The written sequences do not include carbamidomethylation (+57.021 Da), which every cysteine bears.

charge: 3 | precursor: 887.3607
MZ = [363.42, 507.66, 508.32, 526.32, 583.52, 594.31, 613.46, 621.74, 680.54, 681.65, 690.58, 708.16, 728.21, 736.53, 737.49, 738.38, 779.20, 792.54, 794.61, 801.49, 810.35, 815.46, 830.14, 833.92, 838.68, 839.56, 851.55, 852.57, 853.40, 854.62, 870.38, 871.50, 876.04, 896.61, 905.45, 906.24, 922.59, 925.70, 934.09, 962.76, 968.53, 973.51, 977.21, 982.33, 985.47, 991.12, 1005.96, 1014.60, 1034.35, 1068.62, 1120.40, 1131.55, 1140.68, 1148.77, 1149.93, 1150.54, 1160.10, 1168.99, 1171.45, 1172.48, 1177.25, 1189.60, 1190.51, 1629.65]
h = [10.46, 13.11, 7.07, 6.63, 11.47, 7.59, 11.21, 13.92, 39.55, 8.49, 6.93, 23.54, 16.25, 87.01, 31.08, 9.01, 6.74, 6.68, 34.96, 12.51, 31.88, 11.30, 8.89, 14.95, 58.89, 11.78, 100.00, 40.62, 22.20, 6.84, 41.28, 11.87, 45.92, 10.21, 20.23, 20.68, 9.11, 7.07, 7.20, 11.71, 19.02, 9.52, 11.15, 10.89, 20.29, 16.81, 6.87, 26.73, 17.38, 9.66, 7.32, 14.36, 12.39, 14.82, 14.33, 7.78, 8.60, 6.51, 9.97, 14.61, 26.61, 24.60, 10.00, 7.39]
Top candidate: GSYGGGDGGYNGFGGDGGNYGGGPGYSSR(me) - confident
PTMs: methylation on R29; Formula: C112H150N34O43; Mass error: +0.3 ppm; Cleavages seen: 16 of 28; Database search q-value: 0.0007; Protein match: Heterogeneous nuclear ribonucleoprotein A3 (HNRNPA3, P51991)
Annotated peaks: 363.42 y3 +SSR(me) | 526.32 y4 +Y | 583.52 y5 +G | 680.54 y6 +P | 737.49 y7 +G | 794.61 y8 +G | 851.55 y9 +G | 1014.60 y10 +Y | 708.16 y15(2+) | 736.53 y16(2+) +G | 838.68 y18(2+) +GF | 977.21 y20(2+) +YN | 1034.35 y22(2+) +GG | 1120.40 y24(2+) +GD | 1148.77 y25(2+) +G | 1177.25 y26(2+) +G | 594.31 b7 | 985.47 b11 | 1189.60 b13 +GF | 905.45 b20(2+) | 934.09 b21(2+) +G | 962.76 b22(2+) +G | 991.12 b23(2+) +G | 1172.48 b13-NH3 | 1629.65 b19-NH3 | 896.61 b20-H2O(2+) | 1140.68 b26-H2O(2+) | 681.65 y6 M+1 | 852.57 y9 M+1 | 1190.51 b13 M+1

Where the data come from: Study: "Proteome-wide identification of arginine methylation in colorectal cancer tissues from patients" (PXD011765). Origin (species): Homo sapiens. Conditions of this sample: material: colon tumour tissue, pooled from 10 patients; clinical group: colorectal cancer stage II and III. Peptides were produced with trypsin as the protease. These are CID spectra acquired on LTQ Orbitrap Velos. The fragment scans are low resolution (about ±0.5 m/z).